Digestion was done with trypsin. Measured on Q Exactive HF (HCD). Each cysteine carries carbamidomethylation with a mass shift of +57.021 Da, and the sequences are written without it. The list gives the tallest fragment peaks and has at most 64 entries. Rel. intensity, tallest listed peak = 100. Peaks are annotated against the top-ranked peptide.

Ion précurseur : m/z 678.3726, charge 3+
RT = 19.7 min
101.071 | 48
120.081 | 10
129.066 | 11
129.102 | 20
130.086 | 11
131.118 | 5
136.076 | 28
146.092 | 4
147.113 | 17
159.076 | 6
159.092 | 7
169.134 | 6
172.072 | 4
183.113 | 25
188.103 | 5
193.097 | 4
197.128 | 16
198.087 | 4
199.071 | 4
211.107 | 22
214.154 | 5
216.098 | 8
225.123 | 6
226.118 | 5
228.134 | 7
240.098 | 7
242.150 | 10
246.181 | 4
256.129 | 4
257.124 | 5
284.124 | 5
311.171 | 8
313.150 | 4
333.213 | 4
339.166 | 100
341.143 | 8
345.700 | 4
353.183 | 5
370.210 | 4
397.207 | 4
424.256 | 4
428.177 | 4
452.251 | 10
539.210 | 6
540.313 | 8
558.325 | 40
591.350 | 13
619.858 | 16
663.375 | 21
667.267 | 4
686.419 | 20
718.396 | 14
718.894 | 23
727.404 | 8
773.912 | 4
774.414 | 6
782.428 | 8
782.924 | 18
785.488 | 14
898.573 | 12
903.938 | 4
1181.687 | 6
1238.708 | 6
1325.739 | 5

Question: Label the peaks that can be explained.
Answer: 101.071 immonium Q; 129.102 y1-H2O+; 130.086 y1-NH3+; 147.113 y1+; 159.076 GT internal; 183.113 a2+; 188.103 QS-CO internal; 193.097 b2-H2O+; 198.087 QS-H2O internal; 211.107 b2+; 214.154 QL-CO internal; 216.098 QS internal; 226.118 PQ internal; 228.134 VQ internal; 242.150 QL internal; 246.181 y2+; 256.129 PGT internal; 257.124 QQ internal; 311.171 a3+; 333.213 y3+; 339.166 b3+; 452.251 b4+; 591.350 y11++; 619.858 y12++; 663.375 y13++; 718.396 y14-H2O++; 718.894 y14-NH3++; 727.404 y14++; 782.428 y15-H2O++; 782.924 y15-NH3++; 1181.687 y11+; 1238.708 y12+; 1325.739 y13+

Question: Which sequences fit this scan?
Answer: [Gln->pyro-Glu]-QVQLQQSGPQLVRPGTSVK - 0.90

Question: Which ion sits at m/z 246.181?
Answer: The ion observed at m/z 246.181 is y2+. It represents the last 2 residues (VK), charge 1+.

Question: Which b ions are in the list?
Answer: b2, b3 and b4.

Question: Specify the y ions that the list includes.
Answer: y1, y2, y3, y11, y12, y13 and y14.

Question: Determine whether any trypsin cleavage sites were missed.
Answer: None present.